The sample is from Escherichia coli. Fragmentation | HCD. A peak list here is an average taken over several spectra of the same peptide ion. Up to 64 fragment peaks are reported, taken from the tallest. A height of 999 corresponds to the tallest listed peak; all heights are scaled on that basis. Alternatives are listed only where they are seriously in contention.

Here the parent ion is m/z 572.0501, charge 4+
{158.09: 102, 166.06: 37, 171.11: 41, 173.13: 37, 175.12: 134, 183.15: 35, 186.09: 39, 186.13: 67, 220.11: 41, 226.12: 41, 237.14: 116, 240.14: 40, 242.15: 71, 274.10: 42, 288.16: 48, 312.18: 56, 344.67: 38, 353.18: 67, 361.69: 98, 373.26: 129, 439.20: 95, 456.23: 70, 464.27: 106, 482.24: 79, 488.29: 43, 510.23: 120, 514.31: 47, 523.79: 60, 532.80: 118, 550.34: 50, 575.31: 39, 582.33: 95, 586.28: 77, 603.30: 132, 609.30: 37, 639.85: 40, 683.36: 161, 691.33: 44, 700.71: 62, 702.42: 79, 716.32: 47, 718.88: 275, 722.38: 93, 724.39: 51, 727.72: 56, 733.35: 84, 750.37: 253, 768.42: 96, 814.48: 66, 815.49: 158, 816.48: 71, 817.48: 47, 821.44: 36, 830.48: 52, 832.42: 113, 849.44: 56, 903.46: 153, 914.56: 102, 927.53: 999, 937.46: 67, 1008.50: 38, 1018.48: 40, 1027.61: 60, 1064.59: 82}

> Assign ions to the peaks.
927.53  y8
718.88  y13(2+)
750.37  b6
683.36  y12(2+)
903.46  b8-NH3
175.12  y1
603.30  b5
373.26  y3
532.80  y9(2+)
237.14  int VH
832.42  b7-NH3
464.27  y8(2+)
158.09  a2
768.42  y14(2+)
439.20  int SDVH
582.33  y10(2+)
722.38  a6
733.35  b6-NH3
1064.59  y9
702.42  y6
586.28  b5-NH3
456.23  b4
700.71  y18(3+)
523.79  y9-H2O(2+)
849.44  b7
830.48  y7
724.39  y19(3+)
488.29  y4
274.10  int ASD
171.11  int VA
226.12  int PQ
220.11  b4-NH3(2+)
639.85  y11(2+)
575.31  a5
186.09  b2
821.44  a7

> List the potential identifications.
NANRFFVASDVHPQTLDVVR - 99%

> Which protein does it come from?
Glycine dehydrogenase (decarboxylating) (gcvP, P33195), residues 169 to 188.

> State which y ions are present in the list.
y1, y3, y4, y6, y7, y8, y9, y10, y11, y12, y13, y14, y18 and y19.